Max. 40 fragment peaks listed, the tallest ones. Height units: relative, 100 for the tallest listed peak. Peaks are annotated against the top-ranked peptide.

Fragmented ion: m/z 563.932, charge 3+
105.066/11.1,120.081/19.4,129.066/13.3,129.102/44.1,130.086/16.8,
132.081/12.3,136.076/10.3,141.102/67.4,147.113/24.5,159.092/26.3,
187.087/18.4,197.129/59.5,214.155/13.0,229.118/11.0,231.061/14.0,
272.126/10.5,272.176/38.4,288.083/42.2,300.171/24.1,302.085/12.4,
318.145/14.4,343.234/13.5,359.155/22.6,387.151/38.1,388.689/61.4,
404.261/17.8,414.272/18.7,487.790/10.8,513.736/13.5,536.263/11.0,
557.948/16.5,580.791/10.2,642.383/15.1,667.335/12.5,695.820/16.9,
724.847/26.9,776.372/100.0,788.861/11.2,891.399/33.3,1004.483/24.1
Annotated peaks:
y6 776.372
y6²⁺ 388.689
y1-H2O 129.102
int(DDG) 288.083
a2 272.176
int(DDGV) 387.151
y7 891.399
imm(W) 159.092
y1 147.113
y8 1004.483
b2 300.171
y3 404.261
y12²⁺ 695.820
y1-NH3 130.086
int(DD) 231.061
y13²⁺ 788.861
int(ID) 229.118
int(DGV) 272.126
y10²⁺ 580.791
Candidate: LWDDGVIDPC[+57.0215]DTRK
ID confidence: almost certain
Modifications: carbamidomethylation on C10
Chemical formula: C72H112N20O25S
Calculated monoisotopic mass: 1688.7828 Da
Stretches of unproven order: G5-V6, P9-D11, T12-R13

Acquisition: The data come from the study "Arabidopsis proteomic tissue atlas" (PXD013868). organism=Arabidopsis thaliana. Sample conditions: strain: Columbia-0; genotype: wild type. The proteins underwent trypsin digestion. Run on Q Exactive HF, fragmented with HCD.